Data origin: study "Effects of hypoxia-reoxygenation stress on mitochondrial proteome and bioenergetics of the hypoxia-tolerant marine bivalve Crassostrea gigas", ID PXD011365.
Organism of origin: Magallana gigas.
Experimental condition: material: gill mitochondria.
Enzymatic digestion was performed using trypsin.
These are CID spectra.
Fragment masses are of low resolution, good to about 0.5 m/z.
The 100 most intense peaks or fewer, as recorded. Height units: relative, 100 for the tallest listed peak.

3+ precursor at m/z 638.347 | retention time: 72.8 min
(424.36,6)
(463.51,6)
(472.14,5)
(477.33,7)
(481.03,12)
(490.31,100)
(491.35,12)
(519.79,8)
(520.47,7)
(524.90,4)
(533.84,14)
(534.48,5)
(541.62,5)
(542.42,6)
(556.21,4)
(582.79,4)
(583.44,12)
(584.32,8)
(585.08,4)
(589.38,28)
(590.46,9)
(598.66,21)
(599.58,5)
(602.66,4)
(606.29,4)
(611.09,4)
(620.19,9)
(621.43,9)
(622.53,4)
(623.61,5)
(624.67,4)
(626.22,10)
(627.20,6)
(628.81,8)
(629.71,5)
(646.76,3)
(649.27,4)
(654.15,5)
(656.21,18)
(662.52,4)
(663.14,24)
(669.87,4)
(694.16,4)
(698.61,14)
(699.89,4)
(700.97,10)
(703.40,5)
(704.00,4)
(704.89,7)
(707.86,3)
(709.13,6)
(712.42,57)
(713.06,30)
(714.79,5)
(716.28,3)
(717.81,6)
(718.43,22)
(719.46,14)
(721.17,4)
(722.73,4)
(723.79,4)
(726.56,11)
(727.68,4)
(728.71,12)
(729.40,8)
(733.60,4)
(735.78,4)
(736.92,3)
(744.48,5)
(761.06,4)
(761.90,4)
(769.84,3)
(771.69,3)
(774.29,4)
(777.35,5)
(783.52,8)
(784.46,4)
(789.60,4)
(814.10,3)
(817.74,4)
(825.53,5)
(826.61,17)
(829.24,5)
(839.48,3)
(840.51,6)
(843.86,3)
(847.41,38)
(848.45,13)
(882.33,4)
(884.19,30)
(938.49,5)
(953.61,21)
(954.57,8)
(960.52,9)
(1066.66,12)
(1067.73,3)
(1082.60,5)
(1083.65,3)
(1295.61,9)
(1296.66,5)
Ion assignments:
y4 490.31
y5 +V 589.38
y6 +E 718.43
y7 +E 847.41
y8 +L 960.52
y8^2 481.03
y13^2 744.48
b7 783.52
b8 +G 840.51
b9 +L 953.61
b9^2 477.33
b10 +L 1066.66
b10^2 533.84
b11^2 +E 598.66
b12^2 +E 663.14
b13^2 +V 712.42
b15^2 +PM 826.61
b16^2 +D 884.19
y4 13C 491.35
y5 13C 590.46
b7 13C 784.46
y7 13C 848.45
b9 13C 954.57
b10 13C 1067.73
Putative peptide: LKAIEDLGLLEEVPMDK, probability 0.99
Formula: C85H145N19O28S; Intensity explained: 51%; Species: Magallana gigas; Residues whose order the peaks leave open: L1-I4, E5-L7, P14-M15